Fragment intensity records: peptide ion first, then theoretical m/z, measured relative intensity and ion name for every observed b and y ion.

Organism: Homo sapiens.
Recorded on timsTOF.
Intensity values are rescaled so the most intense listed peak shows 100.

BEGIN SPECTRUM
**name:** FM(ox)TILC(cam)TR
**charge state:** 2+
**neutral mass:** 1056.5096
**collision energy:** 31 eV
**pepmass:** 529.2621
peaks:
[276.167, 19] (y(2))
[295.111, 15] (b(2))
[396.159, 64] (b(3))
[436.197, 35] (y(3))
[509.243, 15] (b(4))
[549.281, 31] (y(4))
[622.327, 14] (b(5))
[662.365, 19] (y(5))
[763.413, 100] (y(6))
[910.448, 11] (y(7))
END SPECTRUM

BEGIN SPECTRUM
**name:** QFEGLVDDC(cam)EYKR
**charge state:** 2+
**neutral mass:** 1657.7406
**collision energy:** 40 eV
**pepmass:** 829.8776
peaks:
[276.134, 51] (b(2))
[405.177, 100] (b(3))
[466.277, 19] (y(3))
[575.282, 27] (b(5))
[595.320, 27] (y(4))
[674.351, 41] (b(6))
[755.350, 66] (y(5))
[789.378, 44] (b(7))
[870.377, 24] (y(6))
[904.405, 40] (b(8))
[985.404, 82] (y(7))
[1084.473, 25] (y(8))
[1197.557, 35] (y(9))
[1254.578, 30] (y(10))
[1383.621, 19] (y(11))
END SPECTRUM

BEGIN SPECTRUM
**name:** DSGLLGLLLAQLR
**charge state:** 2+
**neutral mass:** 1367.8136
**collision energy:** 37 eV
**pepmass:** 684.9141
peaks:
[288.203, 45] (y(2))
[373.172, 51] (b(4))
[543.277, 35] (b(6))
[600.383, 63] (y(5))
[713.467, 29] (y(6))
[826.551, 49] (y(7))
[883.572, 29] (y(8))
[996.656, 100] (y(9))
[1081.625, 54] (b(11))
END SPECTRUM

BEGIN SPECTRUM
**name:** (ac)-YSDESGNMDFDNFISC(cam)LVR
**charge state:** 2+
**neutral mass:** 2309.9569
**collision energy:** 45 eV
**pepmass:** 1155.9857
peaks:
[274.187, 17] (y(2))
[387.271, 34] (y(3))
[537.183, 29] (b(4))
[547.302, 36] (y(4))
[624.215, 23] (b(5))
[634.334, 100] (y(5))
[747.418, 39] (y(6))
[795.279, 21] (b(7))
[894.487, 36] (y(7))
[926.320, 53] (b(8))
[1008.530, 14] (y(8))
[1041.347, 25] (b(9))
[1123.556, 33] (y(9))
[1188.415, 46] (b(10))
[1270.625, 47] (y(10))
[1303.442, 46] (b(11))
[1385.652, 29] (y(11))
[1417.485, 57] (b(12))
[1516.692, 34] (y(12))
[1564.553, 25] (b(13))
[1677.637, 36] (b(14))
END SPECTRUM

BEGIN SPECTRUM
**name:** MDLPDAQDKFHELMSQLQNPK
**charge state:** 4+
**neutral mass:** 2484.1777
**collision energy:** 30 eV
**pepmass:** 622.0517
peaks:
[244.166, 51] (y(2))
[247.075, 100] (b(2))
[300.179, 28] (y(5)²⁺)
[358.208, 64] (y(3))
[473.245, 77] (y(8)²⁺)
[486.267, 44] (y(4))
[599.351, 91] (y(5))
[714.317, 50] (b(12)²⁺)
[727.410, 25] (y(6))
[814.442, 43] (y(7))
[945.482, 46] (y(8))
[957.481, 78] (y(16)²⁺)
[1063.520, 51] (y(18)²⁺)
END SPECTRUM

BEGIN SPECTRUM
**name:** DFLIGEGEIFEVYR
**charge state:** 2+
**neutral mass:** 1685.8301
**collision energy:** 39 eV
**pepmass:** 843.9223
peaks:
[263.103, 24] (b(2))
[338.182, 70] (y(2))
[376.187, 100] (b(3))
[437.251, 19] (y(3))
[489.271, 69] (b(4))
[546.292, 23] (b(5))
[566.293, 95] (y(4))
[675.335, 21] (b(6))
[713.362, 67] (y(5))
[732.356, 29] (b(7))
[826.446, 33] (y(6))
[861.399, 46] (b(8))
[955.488, 26] (y(7))
[974.483, 22] (b(9))
[1012.510, 15] (y(8))
[1141.552, 22] (y(9))
[1198.574, 26] (y(10))
[1250.594, 30] (b(11))
[1311.658, 50] (y(11))
END SPECTRUM

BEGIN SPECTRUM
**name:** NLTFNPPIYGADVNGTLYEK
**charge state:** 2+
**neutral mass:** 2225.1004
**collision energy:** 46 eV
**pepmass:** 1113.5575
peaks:
[329.182, 98] (b(3))
[552.303, 31] (y(4))
[590.293, 100] (b(5))
[687.346, 95] (b(6))
[710.372, 72] (y(6))
[824.415, 42] (y(7))
[897.483, 42] (b(8))
[923.483, 70] (y(8))
[1060.546, 73] (b(9))
[1166.569, 88] (y(11))
[1329.632, 76] (y(12))
[1402.700, 99] (b(13))
[1636.822, 49] (y(15))
END SPECTRUM

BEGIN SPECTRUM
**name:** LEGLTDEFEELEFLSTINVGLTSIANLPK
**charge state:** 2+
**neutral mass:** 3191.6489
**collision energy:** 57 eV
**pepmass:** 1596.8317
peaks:
[471.293, 82] (y(4))
[542.330, 37] (y(5))
[655.414, 100] (y(6))
[742.446, 74] (y(7))
[956.578, 54] (y(9))
[1013.599, 27] (y(10))
[1034.468, 50] (b(9))
[1112.667, 42] (y(11))
[1226.710, 41] (y(12))
[1339.794, 21] (y(13))
[1552.705, 21] (b(13))
END SPECTRUM

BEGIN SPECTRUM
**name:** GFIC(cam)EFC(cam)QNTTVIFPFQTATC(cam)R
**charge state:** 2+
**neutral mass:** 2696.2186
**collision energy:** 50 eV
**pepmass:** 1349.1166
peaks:
[607.254, 49] (b(5))
[980.462, 41] (y(8))
[1127.530, 67] (y(9))
[1240.614, 100] (y(10))
[1257.503, 72] (b(10))
END SPECTRUM

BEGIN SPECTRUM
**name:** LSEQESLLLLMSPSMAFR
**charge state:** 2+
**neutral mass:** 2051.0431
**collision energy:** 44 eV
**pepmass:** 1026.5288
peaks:
[322.187, 46] (y(2))
[393.224, 52] (y(3))
[458.225, 72] (b(4))
[524.265, 41] (y(4))
[587.267, 42] (b(5))
[611.297, 50] (y(5))
[674.299, 56] (b(6))
[708.350, 41] (y(6))
[787.383, 65] (b(7))
[795.382, 100] (y(7))
[900.467, 45] (b(8))
[926.422, 95] (y(8))
[1013.551, 23] (b(9))
[1039.506, 32] (y(9))
[1126.635, 39] (b(10))
[1152.590, 35] (y(10))
[1257.676, 41] (b(11))
[1265.674, 32] (y(11))
END SPECTRUM

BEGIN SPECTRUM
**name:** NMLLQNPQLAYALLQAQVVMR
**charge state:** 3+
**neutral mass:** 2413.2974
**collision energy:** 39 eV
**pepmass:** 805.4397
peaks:
[246.091, 36] (b(2))
[306.159, 31] (y(2))
[359.175, 32] (b(3))
[405.228, 38] (y(3))
[416.229, 24] (y(7)²⁺)
[472.259, 31] (b(4))
[472.771, 24] (y(8)²⁺)
[504.296, 63] (y(4))
[529.313, 60] (y(9)²⁺)
[564.832, 28] (y(10)²⁺)
[600.317, 35] (b(5))
[632.355, 68] (y(5))
[646.363, 36] (y(11)²⁺)
[703.392, 100] (y(6))
[714.360, 38] (b(6))
[811.413, 14] (b(7))
[831.451, 79] (y(7))
[850.979, 59] (y(15)²⁺)
[908.001, 34] (y(16)²⁺)
[939.472, 29] (b(8))
[944.535, 53] (y(8))
[972.030, 17] (y(17)²⁺)
[1052.556, 21] (b(9))
[1057.619, 61] (y(9))
[1085.114, 40] (y(19)²⁺)
[1123.593, 12] (b(10))
[1128.656, 29] (y(10))
[1286.656, 33] (b(11))
[1291.719, 24] (y(11))
[1357.693, 17] (b(12))
[1362.756, 15] (y(12))
[1583.861, 19] (b(14))
END SPECTRUM

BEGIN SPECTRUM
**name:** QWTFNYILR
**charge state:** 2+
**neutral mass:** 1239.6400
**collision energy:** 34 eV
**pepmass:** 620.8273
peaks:
[288.203, 26] (y(2))
[315.145, 21] (b(2))
[401.287, 65] (y(3))
[416.193, 31] (b(3))
[564.350, 66] (y(4))
[678.393, 74] (y(5))
[825.462, 56] (y(6))
[926.509, 100] (y(7))
[1112.589, 10] (y(8))
END SPECTRUM